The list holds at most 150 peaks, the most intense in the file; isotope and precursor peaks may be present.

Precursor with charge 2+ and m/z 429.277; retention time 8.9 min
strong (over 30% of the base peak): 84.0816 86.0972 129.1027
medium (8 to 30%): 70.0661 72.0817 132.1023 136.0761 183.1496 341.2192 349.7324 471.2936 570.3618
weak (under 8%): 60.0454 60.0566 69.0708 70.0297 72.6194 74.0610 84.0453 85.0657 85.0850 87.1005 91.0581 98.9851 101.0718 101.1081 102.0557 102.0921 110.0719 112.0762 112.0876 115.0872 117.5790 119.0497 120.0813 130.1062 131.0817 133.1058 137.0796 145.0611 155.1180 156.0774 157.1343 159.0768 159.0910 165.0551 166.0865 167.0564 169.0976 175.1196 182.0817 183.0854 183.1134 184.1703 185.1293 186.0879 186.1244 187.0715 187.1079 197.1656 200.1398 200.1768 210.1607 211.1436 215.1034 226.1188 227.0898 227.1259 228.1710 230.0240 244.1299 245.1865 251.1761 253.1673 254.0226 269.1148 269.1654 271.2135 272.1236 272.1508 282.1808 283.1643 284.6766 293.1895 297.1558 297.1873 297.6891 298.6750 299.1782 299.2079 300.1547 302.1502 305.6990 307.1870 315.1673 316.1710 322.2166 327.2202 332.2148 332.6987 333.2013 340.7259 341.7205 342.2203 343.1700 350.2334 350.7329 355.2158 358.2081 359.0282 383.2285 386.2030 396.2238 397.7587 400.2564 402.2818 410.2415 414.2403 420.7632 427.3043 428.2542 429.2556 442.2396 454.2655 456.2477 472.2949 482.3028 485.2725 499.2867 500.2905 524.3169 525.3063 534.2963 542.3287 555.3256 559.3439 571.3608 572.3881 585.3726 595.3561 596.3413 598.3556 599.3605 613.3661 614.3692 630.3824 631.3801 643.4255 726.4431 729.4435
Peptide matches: {"KVAKDAIL": "probable, 95%"}
PTMs: none | Calculated mass: 856.5382 Da | Matched intensity: 44% | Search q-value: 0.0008 | Source protein: Viral histone-like protein (hupB, A0A0K2GIF8) | Residues: 85-92 | Taxon: Nitrospira moscoviensis | Specificity: one end was not made by the enzyme | Stretches of unproven order: none
Fragment matches:
72.0817 immonium V
84.0816 immonium K-NH3
85.0850 immonium K-NH3 M+1
86.0972 immonium L/I
87.1005 immonium L/I M+1
101.1081 a1
132.1023 y1
133.1058 y1 M+1
200.1768 a2
210.1607 b2-H2O
211.1436 b2-NH3
228.1710 b2
245.1865 y2
271.2135 a3
282.1808 b3-NH3
298.6750 b6-NH3 2+
299.1782 b6-NH3 2+ M+1
299.2079 b3
300.1547 int. DAI
307.1870 b6 2+
315.1673 int. AKD
316.1710 int. AKD M+1
355.2158 b7-NH3 2+
386.2030 int. AKDA
420.7632 prec-NH3 2+
427.3043 b4
524.3169 b5-H2O
525.3063 b5-NH3
542.3287 b5
559.3439 y5
585.3726 a6
595.3561 b6-H2O
596.3413 b6-NH3
613.3661 b6
614.3692 b6 M+1
630.3824 y6
631.3801 y6 M+1
726.4431 b7
729.4435 y7

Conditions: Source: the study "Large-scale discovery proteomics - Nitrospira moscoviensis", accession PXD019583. Sample: Nitrospira moscoviensis. Experimental condition: strain: M-1; genome: NZ_CP011801.1; material: cells; medium: NOB mineral salts medium with nitrite; setting: membrane bioreactor, steady state; extract: membrane protein fraction (DDM solubilised). Peptides were produced with chymotrypsin as the protease. Which instrument? Q Exactive.